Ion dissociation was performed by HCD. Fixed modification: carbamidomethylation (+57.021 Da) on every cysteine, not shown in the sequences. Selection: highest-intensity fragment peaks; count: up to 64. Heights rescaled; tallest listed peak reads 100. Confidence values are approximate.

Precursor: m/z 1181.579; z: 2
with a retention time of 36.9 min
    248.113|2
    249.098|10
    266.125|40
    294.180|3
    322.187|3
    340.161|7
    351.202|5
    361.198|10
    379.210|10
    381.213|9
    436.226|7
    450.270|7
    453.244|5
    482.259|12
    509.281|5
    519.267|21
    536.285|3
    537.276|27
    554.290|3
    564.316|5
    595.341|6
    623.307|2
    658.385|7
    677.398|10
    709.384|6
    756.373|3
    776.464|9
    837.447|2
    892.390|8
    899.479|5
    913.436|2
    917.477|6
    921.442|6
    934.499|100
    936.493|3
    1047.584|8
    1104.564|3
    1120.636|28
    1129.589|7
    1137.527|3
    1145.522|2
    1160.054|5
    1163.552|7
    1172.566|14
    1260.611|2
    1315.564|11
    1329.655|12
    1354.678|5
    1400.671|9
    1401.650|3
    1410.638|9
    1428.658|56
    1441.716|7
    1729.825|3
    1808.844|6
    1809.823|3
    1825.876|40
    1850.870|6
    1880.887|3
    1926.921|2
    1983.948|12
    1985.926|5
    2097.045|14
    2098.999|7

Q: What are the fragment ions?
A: {"y2 +FK": 294.180, "y3 +S": 381.213, "y4 +T": 482.259, "y5 +L": 595.341, "y6 +N": 709.384, "y7 +Q": 837.447, "y8 +P": 934.499, "y9 +I": 1047.584, "y11 +CF": 1354.678, "y12 +S": 1441.716, "y16": 1825.876, "y16++": 913.436, "y17 +T": 1926.921, "y18 +G": 1983.948, "y19 +L": 2097.045, "b2 +HQ": 266.125, "b3 +L": 379.210, "b4 +G": 436.226, "b5 +T": 537.276, "b9": 921.442, "b12 +SCF": 1315.564, "b13 +I": 1428.658, "b17": 1880.887, "y8-NH3": 917.477, "y16-NH3": 1808.844, "b2-H2O": 248.113, "b2-NH3": 249.098, "b3-H2O": 361.198, "b5-H2O": 519.267, "b13-H2O": 1410.638, "a5": 509.281, "precursor-H2O++": 1172.566, "internal-PQN": 340.161, "internal-IPQN": 453.244, "internal-PQNLT": 554.290}

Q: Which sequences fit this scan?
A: {"HQLGTPGTESCFIPQNLTSFK": 0.99}

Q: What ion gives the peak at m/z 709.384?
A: m/z 709.384 represents y6, namely the last 6 residues (NLTSFK), charge 1+.

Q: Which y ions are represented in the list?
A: y2, y3, y4, y5, y6, y7, y8, y9, y11, y12, y16, y17, y18 and y19.

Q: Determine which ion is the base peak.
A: The ion y8 gives the peak at m/z 934.499; it corresponds to the last 8 residues (PQNLTSFK), charge 1+.

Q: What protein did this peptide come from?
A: Regulator of chromosome condensation (RCC1, P18754), residues 270 to 290.